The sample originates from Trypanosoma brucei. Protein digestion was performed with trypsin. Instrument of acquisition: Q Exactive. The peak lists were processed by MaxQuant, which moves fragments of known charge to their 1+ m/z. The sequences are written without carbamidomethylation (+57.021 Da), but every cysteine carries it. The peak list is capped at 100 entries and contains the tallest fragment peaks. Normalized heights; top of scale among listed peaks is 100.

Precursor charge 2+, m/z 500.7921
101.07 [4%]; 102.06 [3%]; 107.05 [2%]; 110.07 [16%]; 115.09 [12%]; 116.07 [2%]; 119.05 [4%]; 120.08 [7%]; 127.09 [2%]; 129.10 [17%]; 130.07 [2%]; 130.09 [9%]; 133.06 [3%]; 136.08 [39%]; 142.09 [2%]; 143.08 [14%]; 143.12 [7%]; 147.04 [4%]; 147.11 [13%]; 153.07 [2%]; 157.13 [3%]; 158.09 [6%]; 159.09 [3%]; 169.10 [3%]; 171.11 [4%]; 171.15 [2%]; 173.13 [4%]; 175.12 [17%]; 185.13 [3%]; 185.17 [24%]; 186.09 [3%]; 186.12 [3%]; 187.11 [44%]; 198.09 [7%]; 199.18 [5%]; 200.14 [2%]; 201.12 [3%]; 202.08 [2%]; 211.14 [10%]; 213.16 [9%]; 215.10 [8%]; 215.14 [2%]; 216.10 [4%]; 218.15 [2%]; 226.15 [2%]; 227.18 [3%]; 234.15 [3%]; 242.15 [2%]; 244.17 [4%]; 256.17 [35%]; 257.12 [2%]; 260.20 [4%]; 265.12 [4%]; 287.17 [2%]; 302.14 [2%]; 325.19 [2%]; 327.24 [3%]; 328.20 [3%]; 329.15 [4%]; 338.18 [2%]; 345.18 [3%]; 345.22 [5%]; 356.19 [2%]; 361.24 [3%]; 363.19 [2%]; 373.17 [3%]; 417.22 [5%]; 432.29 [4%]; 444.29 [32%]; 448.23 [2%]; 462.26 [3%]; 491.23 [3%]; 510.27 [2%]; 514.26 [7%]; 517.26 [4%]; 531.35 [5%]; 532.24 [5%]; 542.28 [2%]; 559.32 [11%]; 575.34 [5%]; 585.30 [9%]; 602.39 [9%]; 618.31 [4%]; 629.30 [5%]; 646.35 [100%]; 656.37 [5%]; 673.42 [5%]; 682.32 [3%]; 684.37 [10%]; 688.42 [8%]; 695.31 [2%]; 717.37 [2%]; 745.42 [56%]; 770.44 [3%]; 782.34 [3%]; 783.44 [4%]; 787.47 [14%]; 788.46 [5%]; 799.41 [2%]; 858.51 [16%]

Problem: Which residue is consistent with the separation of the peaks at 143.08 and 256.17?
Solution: They sit 113.09 apart, and that matches leucine or isoleucine (L/I) (residue mass 113.08).

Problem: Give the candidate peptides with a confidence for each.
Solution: AALVSDVAVR (very high, 99%)

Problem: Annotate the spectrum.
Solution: y1+ = 175.12, y3+ = 345.22, y4+ = 444.29, y5+ = 559.32, y6+ = 646.35, y7+ = 745.42, y8+ = 858.51, b2+ = 143.08, b3+ = 256.17, y1-NH3+ = 158.09, y3-NH3+ = 328.20, a2+ = 115.09, int. VSD = 302.14, int. SDVA = 373.17

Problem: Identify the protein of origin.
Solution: NUP-1 protein, putative (28H13.465, Q586V1), residues 783 to 792.

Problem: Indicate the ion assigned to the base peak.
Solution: The peak at m/z 646.35 comes from y6+, that is, the last 6 residues (SDVAVR), charge 1+.